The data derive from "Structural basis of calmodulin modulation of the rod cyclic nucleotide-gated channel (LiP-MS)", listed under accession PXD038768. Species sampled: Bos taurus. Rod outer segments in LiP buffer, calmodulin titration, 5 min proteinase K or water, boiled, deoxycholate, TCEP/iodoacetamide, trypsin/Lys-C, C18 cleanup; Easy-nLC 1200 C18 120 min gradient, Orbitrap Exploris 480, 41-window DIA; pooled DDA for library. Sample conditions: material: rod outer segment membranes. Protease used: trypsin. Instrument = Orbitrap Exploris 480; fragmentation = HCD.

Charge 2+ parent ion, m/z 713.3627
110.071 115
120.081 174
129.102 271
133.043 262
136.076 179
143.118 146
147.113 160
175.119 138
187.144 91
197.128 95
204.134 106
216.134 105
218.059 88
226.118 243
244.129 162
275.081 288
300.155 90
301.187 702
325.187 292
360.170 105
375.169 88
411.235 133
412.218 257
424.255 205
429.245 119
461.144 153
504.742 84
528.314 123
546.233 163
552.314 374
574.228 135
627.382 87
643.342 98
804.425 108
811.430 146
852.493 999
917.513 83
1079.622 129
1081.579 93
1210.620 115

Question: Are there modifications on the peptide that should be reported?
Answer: Yes, the peptide is modified: carbamidomethylation on C3.

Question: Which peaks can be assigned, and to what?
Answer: 147.11 y1; 204.13 y2; 301.19 y3; 429.25 y4; 528.31 y5; 627.38 y6; 852.49 y8; 1079.62 y11; 461.14 b5; 574.23 b6; 129.10 y1-H2O; 411.24 y4-H2O; 412.22 y4-NH3; 546.23 a6; 275.08 internal-C(+57.02)GG; 325.19 internal-PQV; 424.26 internal-PQVV; 552.31 internal-PQVVQ; 133.04 immonium C(cam)

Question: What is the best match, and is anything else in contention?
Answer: ADC(+57.02)GGLPQVVQPGK (0.99)

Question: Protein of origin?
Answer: Protein NDRG3 (NDRG3, A7MB28), residues 288 to 301.